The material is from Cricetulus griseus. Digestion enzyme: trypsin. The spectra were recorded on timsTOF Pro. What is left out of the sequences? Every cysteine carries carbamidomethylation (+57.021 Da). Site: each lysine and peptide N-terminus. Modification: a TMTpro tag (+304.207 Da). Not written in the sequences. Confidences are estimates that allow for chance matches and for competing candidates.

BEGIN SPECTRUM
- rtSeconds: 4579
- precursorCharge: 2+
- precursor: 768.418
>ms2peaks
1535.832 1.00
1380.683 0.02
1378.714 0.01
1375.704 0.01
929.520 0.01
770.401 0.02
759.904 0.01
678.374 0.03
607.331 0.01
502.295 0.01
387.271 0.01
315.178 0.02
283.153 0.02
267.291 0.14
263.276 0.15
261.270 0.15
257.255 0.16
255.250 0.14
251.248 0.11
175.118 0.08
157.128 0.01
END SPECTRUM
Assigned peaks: y1 175.118; y3 387.271; y4 502.295; b3 607.331; b4 678.374; precursor-NH3++ 759.904; y8 929.520; precursor 1535.832
Rank 1: SSQALNEDIVR (prob. 0.90)
Modified residues: only the fixed ones | Formula: C58[13C]7H111N17[15N]2O23 | Matched intensity: 55% | Cleavages seen: 5 of 10 | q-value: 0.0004 | Neutral mass: 1534.821 Da | Residues whose order the peaks leave open: S1-Q3, L5-E7, I9-V10